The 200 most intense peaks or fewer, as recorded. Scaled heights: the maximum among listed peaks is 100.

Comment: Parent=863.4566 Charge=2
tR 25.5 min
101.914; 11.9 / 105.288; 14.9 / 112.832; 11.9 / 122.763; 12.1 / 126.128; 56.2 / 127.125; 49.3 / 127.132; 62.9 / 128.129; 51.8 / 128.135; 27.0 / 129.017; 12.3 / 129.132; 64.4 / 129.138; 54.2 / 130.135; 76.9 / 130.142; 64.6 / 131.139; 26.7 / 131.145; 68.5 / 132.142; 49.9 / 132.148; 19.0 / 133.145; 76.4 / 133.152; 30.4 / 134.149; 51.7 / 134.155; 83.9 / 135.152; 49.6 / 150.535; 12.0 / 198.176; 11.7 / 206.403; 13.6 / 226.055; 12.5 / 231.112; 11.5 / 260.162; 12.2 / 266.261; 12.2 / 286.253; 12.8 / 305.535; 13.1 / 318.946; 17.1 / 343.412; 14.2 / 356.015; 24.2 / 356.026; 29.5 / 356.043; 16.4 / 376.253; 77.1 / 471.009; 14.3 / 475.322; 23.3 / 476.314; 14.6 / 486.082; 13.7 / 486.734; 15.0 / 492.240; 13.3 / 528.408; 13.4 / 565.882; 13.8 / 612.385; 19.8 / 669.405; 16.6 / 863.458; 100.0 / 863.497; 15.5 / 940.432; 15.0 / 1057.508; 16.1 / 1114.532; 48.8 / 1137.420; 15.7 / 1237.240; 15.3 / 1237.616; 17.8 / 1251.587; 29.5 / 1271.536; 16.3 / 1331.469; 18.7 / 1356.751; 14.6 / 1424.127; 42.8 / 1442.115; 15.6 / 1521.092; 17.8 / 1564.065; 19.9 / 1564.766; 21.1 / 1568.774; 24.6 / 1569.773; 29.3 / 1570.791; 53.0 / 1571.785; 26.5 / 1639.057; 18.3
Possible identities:
1. (+304.21)-AVHGFFTSNNATR - 0.90
Modifications: a TMTpro tag on the N-terminus
Formula: C70[13C]7H117N21[15N]2O22
Calculated mass: 1724.8919 Da
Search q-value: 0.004
Source protein: 26S proteasome non-ATPase regulatory subunit 3 (Psmd3, P14685)
Labelled peaks:
126.128	reporter
127.125	reporter
127.132	reporter
128.129	reporter
128.135	reporter
129.132	reporter
129.138	reporter
130.135	reporter
130.142	reporter
131.139	reporter
131.145	reporter
132.142	reporter
132.148	reporter
133.145	reporter
133.152	reporter
134.149	reporter
134.155	reporter
135.152	reporter
376.253	b1
475.322	b2
612.385	b3
669.405	b4
863.458	p++
1057.508	y9
1114.532	y10
1251.587	y11

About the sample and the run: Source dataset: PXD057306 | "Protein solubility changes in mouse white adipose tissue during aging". The analysed material came from Mus musculus. Sample conditions: run type: fraction series; material: white adipose tissue; fraction: basic pH reverse phase fraction 40. Proteolysis: trypsin. Instrument: Q Exactive HF, HCD.